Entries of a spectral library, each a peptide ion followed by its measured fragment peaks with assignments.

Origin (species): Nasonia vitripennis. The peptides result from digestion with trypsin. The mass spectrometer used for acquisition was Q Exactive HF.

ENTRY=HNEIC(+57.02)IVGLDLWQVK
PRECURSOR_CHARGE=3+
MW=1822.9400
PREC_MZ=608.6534
129.102 Th / 302 y1-H2O
130.086 Th / 135 y1-NH3
133.043 Th / 246 immonium C(cam)
136.076 Th / 241
143.118 Th / 191
147.112 Th / 229 y1
159.091 Th / 295 immonium W
183.149 Th / 164
189.086 Th / 154
199.180 Th / 201
201.123 Th / 155
211.144 Th / 134
246.181 Th / 125 y2
252.109 Th / 155 b2
284.161 Th / 347
286.138 Th / 175 internal-GLD
302.170 Th / 164
315.145 Th / 151 internal-WQ
327.636 Th / 221 b5^2
356.228 Th / 122 y3-H2O
369.224 Th / 181
374.242 Th / 147 y3
381.151 Th / 221 b3
423.278 Th / 262
494.235 Th / 569 b4
560.319 Th / 408 y4
563.255 Th / 413
654.264 Th / 999 b5
673.403 Th / 290 y5
739.352 Th / 196 a6
767.348 Th / 851 b6
788.429 Th / 543 y6
845.548 Th / 705
866.417 Th / 124 b7
901.515 Th / 156 y7
916.588 Th / 228
923.443 Th / 225 b8
958.535 Th / 982 y8
989.512 Th / 202
1057.603 Th / 250 y9
Probability: 0.99

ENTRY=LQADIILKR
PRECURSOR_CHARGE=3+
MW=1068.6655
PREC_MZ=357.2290
84.045 Th / 59 immonium Q-NH3
84.081 Th / 117 immonium K-NH3
86.097 Th / 999 immonium L/I
101.071 Th / 55 immonium Q
110.072 Th / 65
120.081 Th / 172
129.102 Th / 165
130.086 Th / 83
131.118 Th / 91
147.112 Th / 155
175.119 Th / 144 y1
183.149 Th / 41
185.164 Th / 49
187.071 Th / 33 internal-AD
195.087 Th / 39
197.128 Th / 38
199.180 Th / 74
201.123 Th / 56
211.144 Th / 35
242.149 Th / 56 b2
244.164 Th / 55
249.184 Th / 150
260.195 Th / 36
288.202 Th / 41
303.214 Th / 50 y2
321.736 Th / 75 y5^2
348.230 Th / 43
359.027 Th / 46
378.171 Th / 33
383.190 Th / 49
411.186 Th / 33 b4-NH3
414.770 Th / 68 y7^2
416.297 Th / 188 y3
417.244 Th / 41
469.792 Th / 100 y8-H2O^2
470.286 Th / 178 y8-NH3^2
472.324 Th / 38
529.382 Th / 171 y4
642.463 Th / 35 y5
757.490 Th / 53 y6
Probability: 0.99

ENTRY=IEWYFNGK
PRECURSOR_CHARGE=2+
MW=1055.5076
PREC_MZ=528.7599
84.045 Th / 62 immonium E-H2O
84.081 Th / 111 immonium K-NH3
86.097 Th / 999 immonium L/I
101.071 Th / 51
102.055 Th / 76 immonium E
110.071 Th / 136
120.081 Th / 192 immonium F
129.102 Th / 182 y1-H2O
130.065 Th / 44
130.086 Th / 44 y1-NH3
136.075 Th / 251 immonium Y
147.112 Th / 83 y1
156.076 Th / 28
159.091 Th / 180 immonium W
175.118 Th / 77
181.096 Th / 35
199.180 Th / 214
201.123 Th / 127
204.134 Th / 31 y2
207.113 Th / 28
215.138 Th / 242 a2
227.175 Th / 127
229.117 Th / 54
233.164 Th / 75
243.133 Th / 138 b2
292.128 Th / 28
301.152 Th / 30 y3-NH3
306.160 Th / 37
318.176 Th / 84 y3
322.152 Th / 31
364.228 Th / 32
399.179 Th / 40 y6-NH3^2
442.295 Th / 29
465.244 Th / 99 y4
628.305 Th / 81 y5
727.444 Th / 90
798.483 Th / 32
814.385 Th / 114 y6
828.488 Th / 46
943.427 Th / 29 y7
Probability: 0.99